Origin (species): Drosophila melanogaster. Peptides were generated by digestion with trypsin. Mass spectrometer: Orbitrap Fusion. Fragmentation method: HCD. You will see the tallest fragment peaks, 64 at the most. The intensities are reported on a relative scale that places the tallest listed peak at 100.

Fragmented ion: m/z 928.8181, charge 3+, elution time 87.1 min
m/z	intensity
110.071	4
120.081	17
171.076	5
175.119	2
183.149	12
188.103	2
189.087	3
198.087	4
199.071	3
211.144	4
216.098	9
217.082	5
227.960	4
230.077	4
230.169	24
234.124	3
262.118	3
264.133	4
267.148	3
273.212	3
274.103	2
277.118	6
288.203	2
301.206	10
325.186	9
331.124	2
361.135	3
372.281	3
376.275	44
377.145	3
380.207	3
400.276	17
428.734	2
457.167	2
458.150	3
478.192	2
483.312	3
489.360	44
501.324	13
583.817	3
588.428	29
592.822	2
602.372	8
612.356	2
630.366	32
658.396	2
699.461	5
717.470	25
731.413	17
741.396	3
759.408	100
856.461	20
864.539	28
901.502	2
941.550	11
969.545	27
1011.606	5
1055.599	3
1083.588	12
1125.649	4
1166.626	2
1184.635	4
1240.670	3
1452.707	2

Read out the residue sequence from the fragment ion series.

Precursor m/z = 928.8181, charge = 3+, neutral mass = 2783.432 Da.

y series from the C-terminal end, starting value H2O + H+ (19.018):
y1 376.275: +357.257 = K(+229.16)
y2 489.360: +113.085 = L/I
y3 588.428: +99.068 = V
y4 717.470: +129.042 = E
y5 864.539: +147.069 = F
y6 1011.606: +147.067 = F
y7 1125.649: +114.043 = N
y8 1240.670: +115.021 = D
Gap from the last y ion to MH+: 1543.77 = a gap (residues unknown)

From the N-terminus, the b series, with one proton (1.007) as its origin:
b1 301.206: +300.199 = A with the terminal +229.16
b2 400.276: +99.070 = V
b3 501.324: +101.048 = T
b4 630.366: +129.042 = E
b5 759.408: +129.042 = E
b6 856.461: +97.053 = P
b7 969.545: +113.084 = L/I
b8 1083.588: +114.043 = N
b9 1184.635: +101.047 = T

The complement of y 1240.670 lies 360.14 from b 1184.635: a gap (residues unknown)

Sequence with mass gaps: [TMT6plex]-AVTEEPLNT{360.14}DNFFEVLK[TMT6plex]. Mass does not tell L from I, so L stands for either.

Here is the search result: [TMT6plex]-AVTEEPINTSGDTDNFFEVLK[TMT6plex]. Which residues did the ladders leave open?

The gap of 360.14 is SGDT, calculated 360.128.
Peptide mass: 2783.427 Da (calculated).

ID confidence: near certain, 99%
Peaks accounted for:
120.08: imm F
171.08: internal TS-H2O
183.15: internal PI-CO
188.10: internal NT-CO
189.09: internal TS
198.09: internal NT-H2O
199.07: internal DT-H2O
211.14: internal PI
216.10: internal NT
217.08: internal DT
230.08: internal DN
230.17: whole tag
234.12: internal NF-CO
262.12: internal NF
273.21: a1
274.10: internal GDT
277.12: internal FE
301.21: b1
325.19: internal PIN
331.12: internal TDN
361.14: internal TSGD
372.28: a2
376.28: y1
377.15: internal DNF
400.28: b2
478.19: internal TDNF
483.31: b3-H2O
489.36: y2
501.32: b3
588.43: y3
602.37: a4
612.36: b4-H2O
630.37: b4
699.46: y4-H2O
717.47: y4
731.41: a5
741.40: b5-H2O
759.41: b5
856.46: b6
864.54: y5
941.55: a7
969.55: b7
1011.61: y6
1055.60: a8
1083.59: b8
1125.65: y7
1166.63: b9-H2O
1184.64: b9
1240.67: y8